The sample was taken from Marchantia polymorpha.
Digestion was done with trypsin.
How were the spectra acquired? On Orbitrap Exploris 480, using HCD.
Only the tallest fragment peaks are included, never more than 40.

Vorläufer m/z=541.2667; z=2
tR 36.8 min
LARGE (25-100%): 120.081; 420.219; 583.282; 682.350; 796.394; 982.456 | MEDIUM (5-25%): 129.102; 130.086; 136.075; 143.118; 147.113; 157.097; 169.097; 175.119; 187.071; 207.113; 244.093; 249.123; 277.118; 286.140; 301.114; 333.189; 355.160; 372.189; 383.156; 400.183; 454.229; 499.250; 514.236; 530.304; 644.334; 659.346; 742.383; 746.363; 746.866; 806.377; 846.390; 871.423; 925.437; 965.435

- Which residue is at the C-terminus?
  Arginine, i.e. R.

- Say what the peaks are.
  m/z 129.102: a2
m/z 136.075: immonium Y
m/z 157.097: b2
m/z 175.119: y1
m/z 187.071: int GE
m/z 244.093: int EN
m/z 286.140: b3
m/z 301.114: int GEN
m/z 333.189: y3
m/z 372.189: a4
m/z 383.156: b4-NH3
m/z 400.183: b4
m/z 420.219: y4
m/z 499.250: b5
m/z 583.282: y5
m/z 682.350: y6
m/z 796.394: y7
m/z 925.437: y8
m/z 965.435: y9-NH3
m/z 982.456: y9

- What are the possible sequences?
  VGENVYSTGR
Match confidence: almost certain

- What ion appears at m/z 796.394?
  The peak at m/z 796.394 is the ion y7, which here means the last 7 residues (NVYSTGR), charge 1+.